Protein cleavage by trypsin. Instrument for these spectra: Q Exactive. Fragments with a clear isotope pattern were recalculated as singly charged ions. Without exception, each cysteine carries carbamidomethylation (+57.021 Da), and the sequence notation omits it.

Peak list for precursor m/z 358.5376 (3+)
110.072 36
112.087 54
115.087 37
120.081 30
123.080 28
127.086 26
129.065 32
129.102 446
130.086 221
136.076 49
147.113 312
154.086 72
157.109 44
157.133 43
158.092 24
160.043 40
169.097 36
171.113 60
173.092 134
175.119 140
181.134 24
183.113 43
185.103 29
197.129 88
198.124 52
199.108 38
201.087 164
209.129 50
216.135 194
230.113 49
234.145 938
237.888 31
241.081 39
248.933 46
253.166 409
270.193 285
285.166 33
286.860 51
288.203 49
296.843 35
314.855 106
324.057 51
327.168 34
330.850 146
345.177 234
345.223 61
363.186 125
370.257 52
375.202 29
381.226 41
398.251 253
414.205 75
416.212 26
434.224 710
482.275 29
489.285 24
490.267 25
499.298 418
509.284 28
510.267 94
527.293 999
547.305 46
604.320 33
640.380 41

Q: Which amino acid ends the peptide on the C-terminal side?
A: K, lysine.

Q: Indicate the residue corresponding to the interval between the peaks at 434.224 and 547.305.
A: The observed gap, 113.081, agrees with the residue mass of leucine or isoleucine (L/I), 113.084.

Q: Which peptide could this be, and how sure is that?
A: LRQEIAESK (confidence 0.99)

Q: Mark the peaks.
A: 147.113 (y1+ +K), 234.145 (y2+ +S), 363.186 (y3+ +E), 434.224 (y4+ +A), 547.305 (y5+ +I), 270.193 (b2+ +LR), 398.251 (b3+ +Q), 527.293 (b4+ +E), 640.380 (b5+ +I), 129.102 (y1-H2O+), 130.086 (y1-NH3+), 216.135 (y2-H2O+), 345.177 (y3-H2O+), 173.092 (y3-H2O++), 416.212 (y4-H2O+), 253.166 (b2-NH3+), 127.086 (b2-NH3++), 381.226 (b3-NH3+), 509.284 (b4-H2O+), 510.267 (b4-NH3+), 370.257 (a3+), 499.298 (a4+), 201.087 (internal AE), 285.166 (internal RQ), 112.087 (imm(R-NH3))

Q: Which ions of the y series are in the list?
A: y1, y2, y3, y4 and y5.

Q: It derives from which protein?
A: DNA-directed RNA polymerase subunit gamma (rpoC1, P42079), residues 208 to 216 (not unique: other genes encoding it, 1).

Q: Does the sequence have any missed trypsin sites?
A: The count is 1, after R2.

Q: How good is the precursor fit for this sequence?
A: The calculated m/z comes out at 358.5365, for an error of +3.1 ppm.